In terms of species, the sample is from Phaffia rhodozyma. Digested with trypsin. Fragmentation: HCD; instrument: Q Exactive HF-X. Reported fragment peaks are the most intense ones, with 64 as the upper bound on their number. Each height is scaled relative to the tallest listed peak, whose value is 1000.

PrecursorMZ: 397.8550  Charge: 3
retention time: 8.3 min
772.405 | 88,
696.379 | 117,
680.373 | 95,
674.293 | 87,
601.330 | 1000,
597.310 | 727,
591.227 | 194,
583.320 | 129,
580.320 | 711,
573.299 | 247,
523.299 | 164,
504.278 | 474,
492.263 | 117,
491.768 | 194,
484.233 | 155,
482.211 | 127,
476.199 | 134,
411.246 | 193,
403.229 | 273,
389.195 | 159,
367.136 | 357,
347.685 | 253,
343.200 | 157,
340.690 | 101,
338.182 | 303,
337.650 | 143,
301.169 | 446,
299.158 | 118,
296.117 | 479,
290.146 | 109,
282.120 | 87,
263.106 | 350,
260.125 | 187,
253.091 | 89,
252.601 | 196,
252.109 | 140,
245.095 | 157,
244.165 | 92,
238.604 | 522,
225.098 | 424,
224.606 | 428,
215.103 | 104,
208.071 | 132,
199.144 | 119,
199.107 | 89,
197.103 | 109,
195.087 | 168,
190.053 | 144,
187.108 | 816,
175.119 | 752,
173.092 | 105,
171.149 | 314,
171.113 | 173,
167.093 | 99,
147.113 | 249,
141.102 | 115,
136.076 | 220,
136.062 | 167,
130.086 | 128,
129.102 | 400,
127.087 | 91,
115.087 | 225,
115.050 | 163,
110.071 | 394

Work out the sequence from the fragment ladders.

Precursor m/z 397.8550, charge 3+, neutral mass 1190.543 Da.

y series (read from the C-terminus; start 19.018, water plus a proton):
y1 175.119: +156.101 = R
y2 290.146: +115.027 = D
y3 403.229: +113.083 = L/I
y4 504.278: +101.049 = T
y5 601.330: +97.052 = P
MH+ exceeds the last y ion by 590.22, corresponding to a gap (residues unknown)

Stepping through the b ions from the N-terminus, beginning from a proton (1.007):
b2 225.098: +224.091 = a gap that fits H + S (order open)
b3 282.120: +57.022 = G
b5 476.199: +194.079 = a gap that fits G + H (order open)
b6 591.227: +115.028 = D

That gives [224.091]G[194.079]DPTLDR; these steps do not settle the rest. Read L as L or I.

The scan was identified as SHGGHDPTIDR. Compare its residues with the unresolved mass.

224.091: SH, 224.091 by calculation
194.079: GH, 194.080 by calculation
Total: 1190.543 Da calculated, 1190.543 Da from the precursor.

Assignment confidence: 0.99
Interpreted peaks: {"601.33": "y5", "175.12": "y1", "238.60": "b5^2+", "296.12": "b6^2+", "504.28": "y4", "301.17": "y5^2+", "225.10": "b2", "110.07": "imm(H)", "367.14": "int. GGHD", "403.23": "y3", "591.23": "b6", "484.23": "y9^2+", "252.11": "int. HGG", "476.20": "b5", "583.32": "y5-H2O", "290.15": "y2", "197.10": "a2", "282.12": "b3"}